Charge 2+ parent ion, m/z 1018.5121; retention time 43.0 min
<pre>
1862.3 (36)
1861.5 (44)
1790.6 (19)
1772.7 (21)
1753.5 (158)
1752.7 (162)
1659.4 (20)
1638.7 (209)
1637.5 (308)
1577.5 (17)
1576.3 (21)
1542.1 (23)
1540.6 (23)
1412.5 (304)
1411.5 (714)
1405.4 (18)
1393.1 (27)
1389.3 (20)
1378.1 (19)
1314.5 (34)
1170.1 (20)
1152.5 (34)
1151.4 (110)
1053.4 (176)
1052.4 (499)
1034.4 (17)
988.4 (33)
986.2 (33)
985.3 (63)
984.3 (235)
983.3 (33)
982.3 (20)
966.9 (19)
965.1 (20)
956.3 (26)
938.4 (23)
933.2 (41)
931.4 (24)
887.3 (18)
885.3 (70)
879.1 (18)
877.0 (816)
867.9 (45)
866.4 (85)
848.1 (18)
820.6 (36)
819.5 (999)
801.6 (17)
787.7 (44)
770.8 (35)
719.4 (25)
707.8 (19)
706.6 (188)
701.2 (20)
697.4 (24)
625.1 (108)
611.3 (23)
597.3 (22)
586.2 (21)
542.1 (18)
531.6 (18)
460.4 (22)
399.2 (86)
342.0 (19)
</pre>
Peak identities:
b3	399.2
a5	597.3
b5	625.1
y13-H2O(2+)	697.4
y13(2+)	706.6
y7	719.4
y14(2+)	770.8
y15(2+)	819.5
y8	866.4
y16-H2O(2+)	867.9
y16(2+)	877.0
b7	885.3
y17(2+)	933.2
a8	956.3
b8	984.3
b8+i	985.3
y10-H2O	1034.4
y10	1052.4
y10+i	1053.4
y11	1151.4
y12	1314.5
y13	1411.5
y13+i	1412.5
y14	1540.6
y15	1637.5
y15+i	1638.7
b15-H2O	1659.4
y16	1752.7
y16+i	1753.5
b16-H2O	1772.7
Sequences that fit:
1. (+57.02)-LLDPEPYVGEM(+15.99)STATLAR | 80%
2. another sequence or form | 20%
Measured neutral mass: 2035.010 Da

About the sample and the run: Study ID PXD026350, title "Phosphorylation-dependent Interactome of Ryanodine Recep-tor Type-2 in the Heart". Organism of origin: Mus musculus. Conditions of this sample: material: heart ventricle lysate. The peptides result from digestion with trypsin. Measured on LTQ Orbitrap Discovery (CID). Fragment m/z values are accurate only to about 0.5.